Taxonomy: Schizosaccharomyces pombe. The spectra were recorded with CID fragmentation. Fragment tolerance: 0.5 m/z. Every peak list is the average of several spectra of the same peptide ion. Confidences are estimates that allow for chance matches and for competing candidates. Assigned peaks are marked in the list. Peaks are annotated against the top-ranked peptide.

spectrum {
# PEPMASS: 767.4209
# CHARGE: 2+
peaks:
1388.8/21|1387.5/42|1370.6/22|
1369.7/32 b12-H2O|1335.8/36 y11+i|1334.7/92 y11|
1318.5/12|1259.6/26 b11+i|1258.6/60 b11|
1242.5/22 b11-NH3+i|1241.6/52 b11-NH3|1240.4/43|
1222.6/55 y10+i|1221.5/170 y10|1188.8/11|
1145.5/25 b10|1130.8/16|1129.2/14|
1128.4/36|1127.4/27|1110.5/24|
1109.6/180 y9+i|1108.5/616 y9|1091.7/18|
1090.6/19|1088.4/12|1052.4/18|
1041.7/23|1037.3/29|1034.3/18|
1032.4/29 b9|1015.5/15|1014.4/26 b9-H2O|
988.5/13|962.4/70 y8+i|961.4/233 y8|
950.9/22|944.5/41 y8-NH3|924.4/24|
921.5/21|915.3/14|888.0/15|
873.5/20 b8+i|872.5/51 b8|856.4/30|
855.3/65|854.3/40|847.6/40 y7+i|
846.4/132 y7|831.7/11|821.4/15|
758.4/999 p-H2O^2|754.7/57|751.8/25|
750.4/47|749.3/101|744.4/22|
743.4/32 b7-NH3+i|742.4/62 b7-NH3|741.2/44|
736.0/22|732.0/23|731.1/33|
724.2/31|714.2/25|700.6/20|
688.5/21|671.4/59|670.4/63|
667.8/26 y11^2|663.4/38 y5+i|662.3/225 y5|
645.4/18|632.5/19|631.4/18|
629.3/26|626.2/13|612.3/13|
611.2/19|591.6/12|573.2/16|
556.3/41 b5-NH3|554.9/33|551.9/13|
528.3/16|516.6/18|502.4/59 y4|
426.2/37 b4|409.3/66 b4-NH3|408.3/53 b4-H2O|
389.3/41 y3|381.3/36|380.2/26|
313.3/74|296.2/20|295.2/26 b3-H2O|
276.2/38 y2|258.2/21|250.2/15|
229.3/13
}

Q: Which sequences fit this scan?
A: QALIFDAIC(cam)LLEK
Estimated probability: 99%

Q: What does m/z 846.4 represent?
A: m/z 846.4 = y7; the last 7 residues (AICLLEK), charge 1+.